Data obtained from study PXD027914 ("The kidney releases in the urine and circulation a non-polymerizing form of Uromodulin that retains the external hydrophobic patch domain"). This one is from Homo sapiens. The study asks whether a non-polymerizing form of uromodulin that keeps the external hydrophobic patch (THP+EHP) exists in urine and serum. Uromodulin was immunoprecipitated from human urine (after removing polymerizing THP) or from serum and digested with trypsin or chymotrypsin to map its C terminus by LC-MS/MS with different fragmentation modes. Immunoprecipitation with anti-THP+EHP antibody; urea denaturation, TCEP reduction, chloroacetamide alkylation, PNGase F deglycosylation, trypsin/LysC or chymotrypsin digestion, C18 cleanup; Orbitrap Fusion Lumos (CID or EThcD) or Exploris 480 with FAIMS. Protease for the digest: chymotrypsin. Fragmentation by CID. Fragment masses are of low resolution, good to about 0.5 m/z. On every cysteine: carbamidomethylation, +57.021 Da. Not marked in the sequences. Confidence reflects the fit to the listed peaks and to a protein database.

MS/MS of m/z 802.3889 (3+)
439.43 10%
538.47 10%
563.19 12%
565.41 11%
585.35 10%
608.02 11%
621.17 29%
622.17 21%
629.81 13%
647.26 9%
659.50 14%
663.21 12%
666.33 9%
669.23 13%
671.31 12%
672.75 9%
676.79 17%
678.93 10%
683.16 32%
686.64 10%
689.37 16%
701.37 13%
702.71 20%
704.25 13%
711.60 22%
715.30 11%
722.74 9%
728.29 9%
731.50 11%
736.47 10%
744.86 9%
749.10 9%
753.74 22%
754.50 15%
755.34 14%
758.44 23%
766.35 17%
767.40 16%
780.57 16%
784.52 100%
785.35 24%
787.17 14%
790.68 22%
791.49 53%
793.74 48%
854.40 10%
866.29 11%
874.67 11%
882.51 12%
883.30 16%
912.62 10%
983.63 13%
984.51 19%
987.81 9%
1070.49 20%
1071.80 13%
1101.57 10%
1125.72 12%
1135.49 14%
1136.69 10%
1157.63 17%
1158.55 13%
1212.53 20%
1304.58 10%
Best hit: ISKQQNCQGGFSSTQDTVVALH
Probability correct: 0.99
Other possibilities: n/a
Modifications: only the fixed ones
Precursor mass error: +0.3 ppm
Explained intensity: 14%
Bond coverage: 9 of 21
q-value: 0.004
Source protein: Alpha-2-macroglobulin (A2M, Q7SIH1)
Protein positions: 1275-1296
Protein's organism: Bos taurus
Neutral mass: 2404.145 Da
Cleavage: one end was not made by the enzyme
Ions assigned: 439.43 (y4), 538.47 (y5), 585.35 (b5), 736.47 (y7-H2O), 882.51 (y8), 983.63 (y9), 1070.49 (y10), 1101.57 (b10), 1125.72 (b21^2+), 1157.63 (y11), 1158.55 (y11 13C), 1304.58 (y12)